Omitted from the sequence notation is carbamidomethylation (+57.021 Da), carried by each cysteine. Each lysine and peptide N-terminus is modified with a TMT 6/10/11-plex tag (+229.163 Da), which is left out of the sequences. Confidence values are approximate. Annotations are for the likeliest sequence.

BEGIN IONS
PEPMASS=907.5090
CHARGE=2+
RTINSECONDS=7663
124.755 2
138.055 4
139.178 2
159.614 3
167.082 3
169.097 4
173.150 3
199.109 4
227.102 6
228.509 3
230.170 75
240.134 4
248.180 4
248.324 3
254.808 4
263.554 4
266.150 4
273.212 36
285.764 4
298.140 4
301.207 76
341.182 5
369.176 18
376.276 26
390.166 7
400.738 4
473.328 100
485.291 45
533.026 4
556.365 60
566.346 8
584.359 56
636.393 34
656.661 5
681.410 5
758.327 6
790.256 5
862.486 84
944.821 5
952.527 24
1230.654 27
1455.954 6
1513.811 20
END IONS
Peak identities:
  376.276 y(1)
  473.328 y(2)
  636.393 y(3)
  862.486 y(5)
  1230.654 y(9)
  1513.811 y(12)
  301.207 b(1)
  485.291 b(3)
  584.359 b(4)
  681.410 b(5)
  952.527 b(8)
  566.346 b(4)-H2O
  273.212 a(1)
  556.365 a(4)
  169.097 int(PA)
  199.109 int(EP-CO)
  227.102 int(EP)
  240.134 int(PAA)
  298.140 int(AEP)
  369.176 int(PAAE)
  390.166 int(PEY)
  230.170 cleaved tag
Peptide matches:
1. APSVPAAEPEYPK [99%]
Chemical formula: C78[13C]8H134N16[15N]2O24; Theoretical neutral mass: 1813.0027 Da; Precursor error: +0.4 ppm; Share of listed intensity explained: 90%; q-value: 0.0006; Protein match: Adenylate kinase 2, mitochondrial (AK2, P54819); Taxon: Homo sapiens; Precursor neutral mass: 1813.003 Da; Order not fixed by the main ion series: P2-S3, A6-E8, P9-E10

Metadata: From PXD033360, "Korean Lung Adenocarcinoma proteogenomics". Taxon: Homo sapiens. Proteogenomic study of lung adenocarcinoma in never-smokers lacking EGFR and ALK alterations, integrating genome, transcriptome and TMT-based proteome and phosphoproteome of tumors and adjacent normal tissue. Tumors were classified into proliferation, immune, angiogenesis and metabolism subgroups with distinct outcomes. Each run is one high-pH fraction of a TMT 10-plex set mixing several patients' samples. Conditions of this sample: material: lung tissue; clinical group: never-smoker lung adenocarcinoma without EGFR or ALK alteration; extract: tryptic peptides, high-pH reversed-phase fraction, global proteome; fraction: 9. Protein digestion was performed with trypsin. Which instrument and fragmentation? Q Exactive and HCD.